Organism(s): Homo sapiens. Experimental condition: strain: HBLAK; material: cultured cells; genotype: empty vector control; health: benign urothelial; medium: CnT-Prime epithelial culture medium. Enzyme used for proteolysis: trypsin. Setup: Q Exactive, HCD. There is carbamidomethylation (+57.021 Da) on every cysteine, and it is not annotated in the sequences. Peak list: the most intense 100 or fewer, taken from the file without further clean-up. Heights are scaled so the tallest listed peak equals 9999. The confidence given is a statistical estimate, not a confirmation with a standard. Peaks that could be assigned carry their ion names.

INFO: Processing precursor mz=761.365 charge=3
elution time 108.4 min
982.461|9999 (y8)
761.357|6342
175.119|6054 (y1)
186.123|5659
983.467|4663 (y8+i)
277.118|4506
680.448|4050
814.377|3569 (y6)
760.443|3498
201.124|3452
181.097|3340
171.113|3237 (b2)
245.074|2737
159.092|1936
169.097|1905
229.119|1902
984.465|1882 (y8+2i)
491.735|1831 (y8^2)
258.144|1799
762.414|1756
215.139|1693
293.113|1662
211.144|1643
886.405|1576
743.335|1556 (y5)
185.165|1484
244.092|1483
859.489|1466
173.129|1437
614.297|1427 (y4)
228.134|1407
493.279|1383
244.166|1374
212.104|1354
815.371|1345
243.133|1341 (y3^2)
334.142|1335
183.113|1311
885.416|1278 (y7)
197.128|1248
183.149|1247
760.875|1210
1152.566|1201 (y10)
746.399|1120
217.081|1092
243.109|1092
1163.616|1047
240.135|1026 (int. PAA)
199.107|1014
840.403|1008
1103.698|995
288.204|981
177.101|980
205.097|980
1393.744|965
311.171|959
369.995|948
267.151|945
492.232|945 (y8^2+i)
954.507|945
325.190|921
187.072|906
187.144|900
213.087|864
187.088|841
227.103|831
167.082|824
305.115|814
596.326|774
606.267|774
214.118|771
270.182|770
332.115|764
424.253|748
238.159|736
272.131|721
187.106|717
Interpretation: GINDCDLTQLGIPAAEEYFR
Reliability: 0.90
Modified residues: only the fixed ones | Formula: C99H152N26O34S | Monoisotopic mass: 2281.0685 Da | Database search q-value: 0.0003 | Source protein: Acyl-CoA dehydrogenase family member 10 (ACAD10, Q6JQN1) | Position in protein: 514-533 | Protein's organism: Homo sapiens | Order not fixed by the main ion series: G1-I2, N3-L10, G11-I12, Y18-F19